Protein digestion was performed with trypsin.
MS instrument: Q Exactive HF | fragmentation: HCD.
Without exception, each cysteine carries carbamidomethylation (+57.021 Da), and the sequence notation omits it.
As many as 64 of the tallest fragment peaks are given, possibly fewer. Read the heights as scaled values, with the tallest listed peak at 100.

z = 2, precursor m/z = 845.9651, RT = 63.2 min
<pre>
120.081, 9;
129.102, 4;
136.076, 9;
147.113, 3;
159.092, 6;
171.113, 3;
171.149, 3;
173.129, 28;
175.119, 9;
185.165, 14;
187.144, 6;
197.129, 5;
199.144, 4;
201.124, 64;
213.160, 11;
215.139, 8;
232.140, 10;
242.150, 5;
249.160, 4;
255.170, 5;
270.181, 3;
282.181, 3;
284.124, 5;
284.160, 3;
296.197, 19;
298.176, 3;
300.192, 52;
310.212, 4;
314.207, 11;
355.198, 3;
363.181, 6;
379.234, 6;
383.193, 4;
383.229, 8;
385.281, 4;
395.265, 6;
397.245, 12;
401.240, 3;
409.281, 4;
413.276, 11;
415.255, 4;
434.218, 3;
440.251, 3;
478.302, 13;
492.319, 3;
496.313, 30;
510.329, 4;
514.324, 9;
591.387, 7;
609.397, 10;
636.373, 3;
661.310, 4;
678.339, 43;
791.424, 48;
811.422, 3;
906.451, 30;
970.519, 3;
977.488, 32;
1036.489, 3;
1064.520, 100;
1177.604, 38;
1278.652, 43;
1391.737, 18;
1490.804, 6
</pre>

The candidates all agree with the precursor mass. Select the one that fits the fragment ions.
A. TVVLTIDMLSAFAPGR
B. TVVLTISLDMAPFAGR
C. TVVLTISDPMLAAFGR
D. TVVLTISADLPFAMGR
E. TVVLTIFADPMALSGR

Chosen: D (TVVLTISADLPFAMGR).

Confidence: firm, 99%
Explained peaks: 120.08: imm F, 171.15: int VV-CO, 173.13: a2, 175.12: y1, 185.17: int VL-CO, 187.14: int LT-CO, 197.13: int LT-H2O, 199.14: int VV, 201.12: b2, 213.16: int VL, 215.14: int LT, 232.14: y2, 282.18: b3-H2O, 296.20: int VLT-H2O, 300.19: b3, 314.21: int VLT, 363.18: y3, 385.28: a4, 395.27: b4-H2O, 413.28: b4, 415.26: int LTIS, 434.22: y4, 496.31: b5-H2O, 514.32: b5, 609.40: b6-H2O, 661.31: y6-NH3, 678.34: y6, 791.42: y7, 906.45: y8, 977.49: y9, 1064.52: y10, 1177.60: y11, 1278.65: y12, 1391.74: y13, 1490.80: y14